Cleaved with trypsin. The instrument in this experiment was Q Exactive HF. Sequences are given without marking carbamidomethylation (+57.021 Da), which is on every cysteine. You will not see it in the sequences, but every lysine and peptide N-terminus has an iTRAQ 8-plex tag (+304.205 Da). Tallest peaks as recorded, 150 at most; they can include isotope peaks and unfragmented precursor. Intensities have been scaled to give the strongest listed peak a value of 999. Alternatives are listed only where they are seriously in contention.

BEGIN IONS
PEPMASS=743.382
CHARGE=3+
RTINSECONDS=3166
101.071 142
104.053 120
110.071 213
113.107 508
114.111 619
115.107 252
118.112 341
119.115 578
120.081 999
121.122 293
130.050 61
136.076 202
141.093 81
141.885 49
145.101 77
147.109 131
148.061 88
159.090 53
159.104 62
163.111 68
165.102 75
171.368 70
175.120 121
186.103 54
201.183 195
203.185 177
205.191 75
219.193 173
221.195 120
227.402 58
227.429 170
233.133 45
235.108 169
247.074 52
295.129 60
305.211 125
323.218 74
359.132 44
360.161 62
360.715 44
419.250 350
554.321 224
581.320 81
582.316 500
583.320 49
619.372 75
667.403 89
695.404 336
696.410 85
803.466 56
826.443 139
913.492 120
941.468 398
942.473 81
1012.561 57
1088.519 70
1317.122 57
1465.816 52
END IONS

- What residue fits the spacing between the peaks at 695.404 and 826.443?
  Delta = 131.039; match: methionine (M) (residue mass 131.040).

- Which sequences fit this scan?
  1) NYIMDFQVGKEFE [0.99]

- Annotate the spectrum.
  reporter ion 114.111, reporter ion 119.115, reporter ion 113.107, b2+ 582.316, b5+ 941.468, b1+ 419.250, reporter ion 118.112, b3+ 695.404, reporter ion 121.122, reporter ion 115.107, a2+ 554.321, Y immonium 136.076, Q immonium 101.071, b4+ 826.443, whole tag 305.211, y5+ 913.492, M immonium 104.053, a3+ 667.403, y1+ 148.061, b3+ iso1 696.410, b5+ iso1 942.473, internal GKE 619.372, internal IMD 360.161, y1-H2O+ 130.050, y2+ 295.129, y6+ 1012.561, internal MD 247.074, b2+ iso1 583.320

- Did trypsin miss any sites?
  Missed after K10; count 1.

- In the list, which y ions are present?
  y1, y2, y5 and y6.